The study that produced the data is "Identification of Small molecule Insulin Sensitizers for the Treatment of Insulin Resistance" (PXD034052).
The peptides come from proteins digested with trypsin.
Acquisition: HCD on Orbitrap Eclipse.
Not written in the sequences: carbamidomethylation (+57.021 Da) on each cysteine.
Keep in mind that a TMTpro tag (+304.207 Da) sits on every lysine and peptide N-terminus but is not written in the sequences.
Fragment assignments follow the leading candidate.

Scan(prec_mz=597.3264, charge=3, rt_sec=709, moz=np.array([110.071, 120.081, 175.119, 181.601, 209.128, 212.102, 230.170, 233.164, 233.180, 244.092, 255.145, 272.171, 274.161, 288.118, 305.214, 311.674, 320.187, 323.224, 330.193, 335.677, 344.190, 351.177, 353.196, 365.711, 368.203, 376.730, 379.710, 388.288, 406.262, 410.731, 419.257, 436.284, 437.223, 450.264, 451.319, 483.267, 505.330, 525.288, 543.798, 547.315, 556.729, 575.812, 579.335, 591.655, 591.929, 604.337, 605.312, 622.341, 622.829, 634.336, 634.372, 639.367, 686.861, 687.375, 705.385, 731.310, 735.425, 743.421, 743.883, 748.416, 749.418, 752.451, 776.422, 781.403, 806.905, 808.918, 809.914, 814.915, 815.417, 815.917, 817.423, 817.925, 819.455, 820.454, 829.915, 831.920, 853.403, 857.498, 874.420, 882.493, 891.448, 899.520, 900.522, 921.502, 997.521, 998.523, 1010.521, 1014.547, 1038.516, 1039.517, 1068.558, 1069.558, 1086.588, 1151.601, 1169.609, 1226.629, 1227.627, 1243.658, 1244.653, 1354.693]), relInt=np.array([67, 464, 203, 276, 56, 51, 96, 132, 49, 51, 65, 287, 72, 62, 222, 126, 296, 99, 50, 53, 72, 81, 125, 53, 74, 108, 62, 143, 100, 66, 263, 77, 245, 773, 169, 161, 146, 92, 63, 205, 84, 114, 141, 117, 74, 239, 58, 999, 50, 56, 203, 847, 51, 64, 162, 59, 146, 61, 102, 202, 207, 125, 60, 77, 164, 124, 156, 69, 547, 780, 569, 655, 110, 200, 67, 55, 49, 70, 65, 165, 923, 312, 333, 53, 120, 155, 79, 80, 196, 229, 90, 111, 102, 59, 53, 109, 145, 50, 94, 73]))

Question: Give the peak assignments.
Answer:
y1 +R	175.119
y2 +P	272.171
y5 +PNR	639.367
y5 2+	320.187
y6 +L	752.451
y6 2+	376.730
y7 +F	899.520
y7 2+	450.264
y8 +D	1014.547
y11 +GTA	1243.658
b1 +N	419.257
b2 +Q	547.315
b3 +G	604.337
b4 +T	705.385
b5 +A	776.422
b6 +D	891.448
b7 +F	1038.516
b8 +L	1151.601
y2-NH3	255.145
y4-NH3	525.288
y5-NH3 2+	311.674
y6-NH3	735.425
y7-NH3	882.493
y8-NH3	997.521
y9-NH3	1068.558
y10-NH3	1169.609
y11-NH3	1226.629
y12-NH3	1354.693
b4-H2O	687.375
b6-NH3	874.420
a7	1010.521
prec-NH3 3+	591.655
PN internal	212.102
TAD internal	288.118
PNR internal	368.203
immonium F	120.081
tag ion	305.214
y7 isotope	900.522
b7 isotope	1039.517
y9-NH3 isotope	1069.558
y11-NH3 isotope	1227.627

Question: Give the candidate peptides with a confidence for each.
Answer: NQGTADFLPNRPR (prob. 0.99)

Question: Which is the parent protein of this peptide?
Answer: Lysyl oxidase homolog 1 (Loxl1, P97873), residues 461 to 473.

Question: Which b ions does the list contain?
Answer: b1, b2, b3, b4, b5, b6, b7 and b8.

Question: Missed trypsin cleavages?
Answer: There are none.

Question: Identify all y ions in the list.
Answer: y1, y2, y5, y6, y7, y8 and y11.